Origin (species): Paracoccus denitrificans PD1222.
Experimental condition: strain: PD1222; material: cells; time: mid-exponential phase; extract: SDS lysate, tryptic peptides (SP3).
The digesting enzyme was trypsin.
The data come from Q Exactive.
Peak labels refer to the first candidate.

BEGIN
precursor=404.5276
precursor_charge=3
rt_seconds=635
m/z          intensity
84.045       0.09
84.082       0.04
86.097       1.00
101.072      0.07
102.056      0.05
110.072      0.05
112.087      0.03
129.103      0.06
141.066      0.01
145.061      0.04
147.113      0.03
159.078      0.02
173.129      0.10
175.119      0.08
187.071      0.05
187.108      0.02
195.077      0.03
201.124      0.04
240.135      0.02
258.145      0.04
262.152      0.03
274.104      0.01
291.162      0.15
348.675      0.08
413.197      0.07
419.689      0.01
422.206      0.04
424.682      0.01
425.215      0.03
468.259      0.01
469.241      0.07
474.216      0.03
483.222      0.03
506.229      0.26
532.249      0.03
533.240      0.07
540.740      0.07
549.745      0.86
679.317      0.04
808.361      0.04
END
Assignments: imm. L/I 86.097 | y9 2+ 549.745 | y8 2+ 506.229 | y4 2+ 291.162 | a2 173.129 | imm. E-H2O 84.045 | y5 2+ 348.675 | y1 175.119 | y6 2+ 413.197 | y9-H2O 2+ 540.740 | imm. E 102.056 | internal GE 187.071 | b2 201.124 | b3 258.145 | internal SG 145.061 | y6-NH3 808.361 | y5-NH3 679.317 | imm. R-NH3 112.087 | y2 262.152 | y3 425.215 | internal GE-CO 159.078 | b3-H2O 240.135 | internal SGE 274.104
Proposed peptides:
  ISGEEDRYSR, probability 99%
Modifications: none | Elemental formula: C49H78N16O20 | Monoisotopic mass: 1210.5578 Da | Error: +2.6 ppm | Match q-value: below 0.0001 | Source protein: Imelysin-like domain-containing protein (Pden_1736, A1B2T9) | Protein's organism: Paracoccus denitrificans | Measured neutral mass: 1210.561 Da | Order not fixed by the main ion series: none